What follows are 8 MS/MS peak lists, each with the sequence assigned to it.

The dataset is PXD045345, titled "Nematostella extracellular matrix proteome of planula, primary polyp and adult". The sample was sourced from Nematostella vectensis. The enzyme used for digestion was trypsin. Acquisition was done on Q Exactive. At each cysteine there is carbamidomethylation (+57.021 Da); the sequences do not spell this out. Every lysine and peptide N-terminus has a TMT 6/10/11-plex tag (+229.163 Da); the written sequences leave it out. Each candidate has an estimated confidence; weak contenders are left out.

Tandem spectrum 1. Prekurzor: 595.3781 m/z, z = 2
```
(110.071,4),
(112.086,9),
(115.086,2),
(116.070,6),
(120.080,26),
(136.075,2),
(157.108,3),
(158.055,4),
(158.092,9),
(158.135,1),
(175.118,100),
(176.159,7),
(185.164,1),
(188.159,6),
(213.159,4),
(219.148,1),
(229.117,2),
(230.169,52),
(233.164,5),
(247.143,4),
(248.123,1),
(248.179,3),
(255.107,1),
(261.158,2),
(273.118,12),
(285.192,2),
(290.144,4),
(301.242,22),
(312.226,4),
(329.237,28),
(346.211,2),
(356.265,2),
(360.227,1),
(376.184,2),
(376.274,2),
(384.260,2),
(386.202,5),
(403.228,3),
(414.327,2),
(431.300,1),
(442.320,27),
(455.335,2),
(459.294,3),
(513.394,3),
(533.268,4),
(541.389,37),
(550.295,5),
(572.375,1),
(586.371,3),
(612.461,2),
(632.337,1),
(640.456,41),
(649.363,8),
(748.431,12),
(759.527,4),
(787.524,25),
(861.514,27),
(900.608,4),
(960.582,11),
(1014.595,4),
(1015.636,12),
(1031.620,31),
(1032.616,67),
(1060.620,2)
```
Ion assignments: 175.118 [y1]; 290.144 [y2]; 403.228 [y3]; 550.295 [y4]; 649.363 [y5]; 748.431 [y6]; 861.514 [y7]; 329.237 [b1]; 442.320 [b2]; 541.389 [b3]; 640.456 [b4]; 787.524 [b5]; 900.608 [b6]; 1015.636 [b7]; 157.108 [y1-H2O]; 158.092 [y1-NH3]; 273.118 [y2-NH3]; 386.202 [y3-NH3]; 533.268 [y4-NH3]; 632.337 [y5-NH3]; 301.242 [a1]; 414.327 [a2]; 513.394 [a3]; 612.461 [a4]; 759.527 [a5]; 586.371 [precursor-H2O^2]; 185.164 [LV-CO internal]; 213.159 [LV internal]; 219.148 [VF-CO internal]; 229.117 [ID internal]; 233.164 [FI-CO internal]; 247.143 [VF internal]; 261.158 [FI internal]; 312.226 [LVV internal]; 346.211 [VVF internal]; 360.227 [VFI internal]; 376.184 [FID internal]; 459.294 [LVVF internal]; 112.086 [Imm-R-NH3]; 120.080 [Imm-F]; 230.169 [tag ion]
Leading candidate: VLVVFIDR
Posterior probability: 99%
Also possible: none in contention
Calculated monoisotopic mass: 1188.7433 Da
Bonds covered: 7 of 7
Organism: Nematostella vectensis

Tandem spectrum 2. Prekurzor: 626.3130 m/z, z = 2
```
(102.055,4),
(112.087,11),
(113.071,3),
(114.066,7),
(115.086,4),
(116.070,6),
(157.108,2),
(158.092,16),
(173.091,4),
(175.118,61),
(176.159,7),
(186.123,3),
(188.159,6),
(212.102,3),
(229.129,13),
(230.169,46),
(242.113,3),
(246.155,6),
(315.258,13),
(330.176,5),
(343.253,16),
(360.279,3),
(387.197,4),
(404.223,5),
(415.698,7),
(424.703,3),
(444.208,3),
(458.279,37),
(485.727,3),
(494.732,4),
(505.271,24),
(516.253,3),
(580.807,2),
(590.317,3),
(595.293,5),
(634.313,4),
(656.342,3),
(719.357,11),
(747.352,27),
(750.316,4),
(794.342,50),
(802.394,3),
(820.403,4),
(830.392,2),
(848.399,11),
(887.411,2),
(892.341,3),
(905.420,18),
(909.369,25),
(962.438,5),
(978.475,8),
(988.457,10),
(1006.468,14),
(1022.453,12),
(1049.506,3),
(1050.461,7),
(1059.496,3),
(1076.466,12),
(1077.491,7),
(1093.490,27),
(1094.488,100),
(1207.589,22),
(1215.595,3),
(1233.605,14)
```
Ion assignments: 175.118 [y1]; 246.155 [y2]; 404.223 [y4]; 505.271 [y5]; 634.313 [y6]; 794.342 [y7]; 909.369 [y8]; 343.253 [b1]; 458.279 [b2]; 747.352 [b4]; 848.399 [b5]; 905.420 [b6]; 1006.468 [b7]; 157.108 [y1-H2O]; 158.092 [y1-NH3]; 229.129 [y2-NH3]; 330.176 [y3-NH3]; 387.197 [y4-NH3]; 892.341 [y8-NH3]; 830.392 [b5-H2O]; 887.411 [b6-H2O]; 988.457 [b7-H2O]; 1059.496 [b8-H2O]; 315.258 [a1]; 590.317 [a3]; 719.357 [a4]; 820.403 [a5]; 978.475 [a7]; 173.091 [TA internal]; 102.055 [Imm-E]; 112.087 [Imm-R-NH3]; 230.169 [tag ion]
Leading candidate: LDCETGTAR
Posterior probability: 99%
Also possible: none in contention
Calculated monoisotopic mass: 1250.6128 Da
Bonds covered: 8 of 8
Organism: Nematostella vectensis

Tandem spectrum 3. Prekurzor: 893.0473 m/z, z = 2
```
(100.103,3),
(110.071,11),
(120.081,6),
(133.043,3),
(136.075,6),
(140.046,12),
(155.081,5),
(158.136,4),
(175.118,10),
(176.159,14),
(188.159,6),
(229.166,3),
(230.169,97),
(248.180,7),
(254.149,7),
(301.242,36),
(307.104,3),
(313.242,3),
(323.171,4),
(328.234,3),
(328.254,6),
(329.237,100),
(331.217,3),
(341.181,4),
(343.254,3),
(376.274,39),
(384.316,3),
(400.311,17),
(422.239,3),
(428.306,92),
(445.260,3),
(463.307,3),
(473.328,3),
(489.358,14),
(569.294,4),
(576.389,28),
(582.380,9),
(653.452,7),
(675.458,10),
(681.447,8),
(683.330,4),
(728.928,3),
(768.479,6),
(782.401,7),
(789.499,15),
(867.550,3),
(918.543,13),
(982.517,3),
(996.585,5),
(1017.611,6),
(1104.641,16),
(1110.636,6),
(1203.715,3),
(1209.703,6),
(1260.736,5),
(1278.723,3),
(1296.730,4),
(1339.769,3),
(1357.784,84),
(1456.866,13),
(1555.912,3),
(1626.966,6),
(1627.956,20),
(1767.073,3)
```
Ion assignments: 376.274 [y1]; 489.358 [y2]; 576.389 [y3]; 675.458 [y4]; 789.499 [y5]; 918.543 [y6]; 1017.611 [y7]; 1104.641 [y8]; 1203.715 [y9]; 1260.736 [y10]; 1357.784 [y11]; 728.928 [y12^2]; 329.237 [b1]; 428.306 [b2]; 582.380 [b4]; 681.447 [b5]; 768.479 [b6]; 867.550 [b7]; 996.585 [b8]; 1110.636 [b9]; 1209.703 [b10]; 1296.730 [b11]; 1339.769 [y11-H2O]; 1278.723 [b11-H2O]; 301.242 [a1]; 400.311 [a2]; 653.452 [a5]; 155.081 [PG internal]; 254.149 [VPG internal]; 341.181 [PGVS internal]; 569.294 [PGVSVE internal]; 230.169 [tag ion]
Leading candidate: VVPGVSVENVSLK
Posterior probability: 99%
Also possible: none in contention
Calculated monoisotopic mass: 1784.0813 Da
Bonds covered: 12 of 12
Organism: Nematostella vectensis

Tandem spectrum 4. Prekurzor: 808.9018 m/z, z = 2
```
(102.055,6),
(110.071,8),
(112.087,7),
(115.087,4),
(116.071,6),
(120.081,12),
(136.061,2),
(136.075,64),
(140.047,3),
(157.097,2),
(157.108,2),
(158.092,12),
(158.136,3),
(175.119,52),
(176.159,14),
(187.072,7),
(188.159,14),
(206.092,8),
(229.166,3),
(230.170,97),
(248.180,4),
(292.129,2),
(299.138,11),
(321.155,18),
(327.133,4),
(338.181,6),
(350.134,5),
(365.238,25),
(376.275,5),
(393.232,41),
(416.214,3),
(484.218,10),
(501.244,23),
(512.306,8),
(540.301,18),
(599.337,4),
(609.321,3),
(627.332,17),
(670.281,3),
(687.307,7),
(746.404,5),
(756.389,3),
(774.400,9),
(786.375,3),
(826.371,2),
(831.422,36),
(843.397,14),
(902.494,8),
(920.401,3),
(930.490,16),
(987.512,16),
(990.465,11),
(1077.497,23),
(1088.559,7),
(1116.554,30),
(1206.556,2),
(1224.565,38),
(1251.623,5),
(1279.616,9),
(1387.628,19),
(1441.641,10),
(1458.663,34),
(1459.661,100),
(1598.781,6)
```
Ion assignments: 175.119 [y1]; 338.181 [y2]; 501.244 [y3]; 687.307 [y5]; 786.375 [y6]; 843.397 [y7]; 990.465 [y8]; 1077.497 [y9]; 1224.565 [y10]; 393.232 [b1]; 540.301 [b2]; 627.332 [b3]; 774.400 [b4]; 831.422 [b5]; 930.490 [b6]; 987.512 [b7]; 1116.554 [b8]; 1279.616 [b9]; 157.108 [y1-H2O]; 158.092 [y1-NH3]; 321.155 [y2-NH3]; 484.218 [y3-NH3]; 670.281 [y5-NH3]; 826.371 [y7-NH3]; 1206.556 [y10-H2O]; 609.321 [b3-H2O]; 756.389 [b4-H2O]; 365.238 [a1]; 512.306 [a2]; 599.337 [a3]; 746.404 [a4]; 902.494 [a6]; 1088.559 [a8]; 1251.623 [a9]; 157.097 [GV internal]; 187.072 [GE internal]; 292.129 [SFG internal]; 299.138 [YY-CO internal]; 327.133 [YY internal]; 350.134 [GEY internal]; 102.055 [Imm-E]; 112.087 [Imm-R-NH3]; 120.081 [Imm-F]; 136.075 [Imm-Y]; 230.170 [tag ion]
Leading candidate: YFSFGVGEYYR
Posterior probability: 99%
Also possible: none in contention
Calculated monoisotopic mass: 1615.7874 Da
Bonds covered: 10 of 10
Organism: Nematostella vectensis

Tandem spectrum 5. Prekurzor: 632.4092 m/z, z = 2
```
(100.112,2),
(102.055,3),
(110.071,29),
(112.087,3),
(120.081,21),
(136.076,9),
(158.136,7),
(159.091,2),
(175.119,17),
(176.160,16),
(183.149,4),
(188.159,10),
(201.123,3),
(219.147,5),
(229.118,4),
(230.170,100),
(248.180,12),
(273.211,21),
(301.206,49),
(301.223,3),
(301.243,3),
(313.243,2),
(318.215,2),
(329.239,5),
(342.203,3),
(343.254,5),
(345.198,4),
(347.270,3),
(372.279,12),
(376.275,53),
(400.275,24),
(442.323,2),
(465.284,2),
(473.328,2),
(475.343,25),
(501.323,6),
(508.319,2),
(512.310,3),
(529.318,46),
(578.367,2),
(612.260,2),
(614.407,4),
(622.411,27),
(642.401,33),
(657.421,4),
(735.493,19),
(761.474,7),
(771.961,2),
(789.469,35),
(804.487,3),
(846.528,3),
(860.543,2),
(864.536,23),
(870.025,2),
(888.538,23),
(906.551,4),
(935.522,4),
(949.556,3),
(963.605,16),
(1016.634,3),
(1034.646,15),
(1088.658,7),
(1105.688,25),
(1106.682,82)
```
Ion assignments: 376.275 [y1]; 475.343 [y2]; 622.411 [y3]; 735.493 [y4]; 864.536 [y5]; 963.605 [y6]; 301.206 [b1]; 400.275 [b2]; 529.318 [b3]; 642.401 [b4]; 789.469 [b5]; 888.538 [b6]; 846.528 [y5-H2O]; 273.211 [a1]; 372.279 [a2]; 501.323 [a3]; 614.407 [a4]; 761.474 [a5]; 860.543 [a6]; 201.123 [VE-CO internal]; 229.118 [VE internal]; 342.203 [VEL internal]; 102.055 [Imm-E]; 120.081 [Imm-F]; 230.170 [tag ion]
Leading candidate: AVELFVK
Posterior probability: 99%
Also possible: none in contention
Calculated monoisotopic mass: 1262.8004 Da
Bonds covered: 6 of 6
Organism: Nematostella vectensis

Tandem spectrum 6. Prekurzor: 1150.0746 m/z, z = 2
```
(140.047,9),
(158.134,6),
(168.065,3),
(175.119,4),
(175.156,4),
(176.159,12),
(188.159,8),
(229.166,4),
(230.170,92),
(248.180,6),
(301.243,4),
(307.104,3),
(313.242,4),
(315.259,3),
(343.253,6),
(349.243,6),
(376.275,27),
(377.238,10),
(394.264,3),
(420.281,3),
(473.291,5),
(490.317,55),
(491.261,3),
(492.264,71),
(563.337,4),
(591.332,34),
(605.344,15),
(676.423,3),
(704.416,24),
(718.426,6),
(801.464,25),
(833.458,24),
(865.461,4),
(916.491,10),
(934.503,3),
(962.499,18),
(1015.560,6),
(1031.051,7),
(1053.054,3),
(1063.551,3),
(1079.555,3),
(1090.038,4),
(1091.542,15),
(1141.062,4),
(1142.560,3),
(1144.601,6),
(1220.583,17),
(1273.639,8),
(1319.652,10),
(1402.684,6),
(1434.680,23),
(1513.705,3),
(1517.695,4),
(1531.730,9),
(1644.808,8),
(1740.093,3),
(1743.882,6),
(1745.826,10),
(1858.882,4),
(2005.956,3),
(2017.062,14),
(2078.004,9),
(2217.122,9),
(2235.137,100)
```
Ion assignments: 376.275 [y1]; 490.317 [y2]; 605.344 [y3]; 718.426 [y4]; 865.461 [y5]; 1079.555 [y7]; 377.238 [b1]; 492.264 [b2]; 591.332 [b3]; 704.416 [b4]; 833.458 [b5]; 962.499 [b6]; 1091.542 [b7]; 1220.583 [b8]; 1319.652 [b9]; 1434.680 [b10]; 473.291 [y2-NH3]; 801.464 [y5-CH4SO]; 916.491 [y6-CH4SO]; 1015.560 [y7-CH4SO]; 1144.601 [y8-CH4SO]; 1273.639 [y9-CH4SO]; 1402.684 [y10-CH4SO]; 1531.730 [y11-CH4SO]; 1644.808 [y12-CH4SO]; 1743.882 [y13-CH4SO]; 1745.826 [b13-CH4SO]; 349.243 [a1]; 563.337 [a3]; 676.423 [a4]; 934.503 [a6]; 1063.551 [a7]; 1141.062 [precursor-H2O^2]; 230.170 [tag ion]
Leading candidate: FDVIEEEEVDM[Oxidation]IDNK
Posterior probability: 99%
Also possible: none in contention
Calculated monoisotopic mass: 2298.1343 Da
Bonds covered: 14 of 14
Organism: Nematostella vectensis

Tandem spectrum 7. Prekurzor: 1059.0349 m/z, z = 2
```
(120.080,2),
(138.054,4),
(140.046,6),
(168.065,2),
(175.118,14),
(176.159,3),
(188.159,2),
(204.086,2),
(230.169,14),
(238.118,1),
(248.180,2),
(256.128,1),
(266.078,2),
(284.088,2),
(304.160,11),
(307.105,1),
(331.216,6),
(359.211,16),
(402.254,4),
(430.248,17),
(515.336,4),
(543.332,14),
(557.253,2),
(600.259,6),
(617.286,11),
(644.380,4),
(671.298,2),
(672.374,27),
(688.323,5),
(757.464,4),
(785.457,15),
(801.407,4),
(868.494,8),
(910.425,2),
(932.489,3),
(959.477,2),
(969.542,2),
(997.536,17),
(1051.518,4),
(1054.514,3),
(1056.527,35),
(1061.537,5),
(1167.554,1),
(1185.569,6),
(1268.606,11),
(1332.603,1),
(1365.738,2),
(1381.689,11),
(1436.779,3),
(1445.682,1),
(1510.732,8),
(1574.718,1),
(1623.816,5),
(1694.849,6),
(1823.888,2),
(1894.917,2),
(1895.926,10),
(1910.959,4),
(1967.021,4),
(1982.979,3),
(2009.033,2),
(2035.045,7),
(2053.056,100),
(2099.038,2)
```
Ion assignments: 175.118 [y1]; 304.160 [y2]; 617.286 [y5]; 688.323 [y6]; 801.407 [y7]; 959.477 [y9]; 1056.527 [y10]; 1185.569 [y11]; 1332.603 [y12]; 1445.682 [y13]; 1574.718 [y14]; 359.211 [b1]; 430.248 [b2]; 543.332 [b3]; 672.374 [b4]; 785.457 [b5]; 932.489 [b6]; 1061.537 [b7]; 600.259 [y5-NH3]; 671.298 [y6-NH3]; 1167.554 [y11-H2O]; 1268.606 [y12-CH4SO]; 1381.689 [y13-CH4SO]; 1510.732 [y14-CH4SO]; 1623.816 [y15-CH4SO]; 1694.849 [y16-CH4SO]; 868.494 [b6-CH4SO]; 997.536 [b7-CH4SO]; 1365.738 [b11-CH4SO]; 1436.779 [b12-CH4SO]; 331.216 [a1]; 402.254 [a2]; 515.336 [a3]; 644.380 [a4]; 757.464 [a5]; 238.118 [PGT-H2O internal]; 256.128 [PGT internal]; 230.169 [tag ion]
Leading candidate: EALELM[Oxidation]EPGTLAPSEER
Posterior probability: 99%
Also possible: none in contention
Calculated monoisotopic mass: 2116.0561 Da
Bonds covered: 13 of 16
Organism: Nematostella vectensis

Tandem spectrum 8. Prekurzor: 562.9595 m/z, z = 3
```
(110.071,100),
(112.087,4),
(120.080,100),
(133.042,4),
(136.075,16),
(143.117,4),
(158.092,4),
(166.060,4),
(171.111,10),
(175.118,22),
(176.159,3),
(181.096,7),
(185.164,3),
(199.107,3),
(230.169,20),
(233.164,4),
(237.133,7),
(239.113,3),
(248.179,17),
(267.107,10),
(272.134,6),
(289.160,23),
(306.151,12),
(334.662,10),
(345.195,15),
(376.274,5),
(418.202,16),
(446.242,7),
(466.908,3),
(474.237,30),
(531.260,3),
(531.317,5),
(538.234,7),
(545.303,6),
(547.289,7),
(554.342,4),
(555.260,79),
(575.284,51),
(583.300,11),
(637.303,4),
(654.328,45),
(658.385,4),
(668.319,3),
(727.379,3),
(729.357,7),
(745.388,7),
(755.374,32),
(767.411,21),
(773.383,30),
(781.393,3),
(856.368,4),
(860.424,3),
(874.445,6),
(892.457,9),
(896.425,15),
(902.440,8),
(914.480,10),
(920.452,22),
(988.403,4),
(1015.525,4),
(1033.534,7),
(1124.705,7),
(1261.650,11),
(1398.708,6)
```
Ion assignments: 175.118 [y1]; 289.160 [y2]; 418.202 [y3]; 555.260 [y4]; 654.328 [y5]; 767.411 [y6]; 914.480 [y7]; 1015.525 [y8]; 345.195 [b1]; 474.237 [b2]; 575.284 [b3]; 773.383 [b5]; 920.452 [b6]; 1033.534 [b7]; 1398.708 [b10]; 158.092 [y1-NH3]; 272.134 [y2-NH3]; 538.234 [y4-NH3]; 637.303 [y5-NH3]; 755.374 [b5-H2O]; 902.440 [b6-H2O]; 446.242 [a2]; 547.289 [a3]; 745.388 [a5]; 892.457 [a6]; 171.111 [TP-CO internal]; 181.096 [TP-H2O internal]; 199.107 [TP internal]; 237.133 [VH internal]; 239.113 [HE-CO internal]; 267.107 [HE internal]; 110.071 [Imm-H]; 112.087 [Imm-R-NH3]; 120.080 [Imm-F]; 230.169 [tag ion]
Leading candidate: DETPTFLVHENR
Posterior probability: 99%
Also possible: none in contention
Calculated monoisotopic mass: 1685.8576 Da
Bonds covered: 11 of 11
Organism: Nematostella vectensis